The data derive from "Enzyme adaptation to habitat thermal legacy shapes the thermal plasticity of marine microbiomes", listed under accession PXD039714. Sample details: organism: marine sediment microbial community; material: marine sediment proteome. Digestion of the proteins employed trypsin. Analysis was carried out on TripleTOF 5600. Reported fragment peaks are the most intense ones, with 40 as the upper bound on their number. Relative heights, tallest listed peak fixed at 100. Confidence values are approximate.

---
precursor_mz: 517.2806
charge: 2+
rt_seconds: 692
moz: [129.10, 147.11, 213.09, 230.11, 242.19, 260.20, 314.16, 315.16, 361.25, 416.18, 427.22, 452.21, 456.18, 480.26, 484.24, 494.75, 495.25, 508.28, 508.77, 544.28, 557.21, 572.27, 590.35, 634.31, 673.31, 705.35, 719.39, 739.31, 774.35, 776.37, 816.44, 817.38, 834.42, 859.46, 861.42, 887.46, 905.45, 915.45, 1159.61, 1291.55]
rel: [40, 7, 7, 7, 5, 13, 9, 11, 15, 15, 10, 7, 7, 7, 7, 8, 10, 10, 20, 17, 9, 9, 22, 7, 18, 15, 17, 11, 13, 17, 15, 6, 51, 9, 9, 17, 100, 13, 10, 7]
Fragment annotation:
| m/z | ion |
|---|---|
| 129.10 | y_1-H2O |
| 147.11 | y_1 |
| 260.20 | y_2 |
| 361.25 | y_3 |
| 508.28 | parent-H2O²⁺ |
| 508.77 | parent-NH3²⁺ |
| 590.35 | y_5 |
| 673.31 | b_6 |
| 719.39 | y_6 |
| 817.38 | y_7-NH3 |
| 834.42 | y_7 |
| 887.46 | b_8 |
| 905.45 | y_8 |
Possible sequences:
* KADETQTLK: 0.99
Mods: none; Mass error: +1.5 ppm; Cleavages seen: 7 of 8; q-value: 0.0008; Residues whose order the peaks leave open: T5-Q6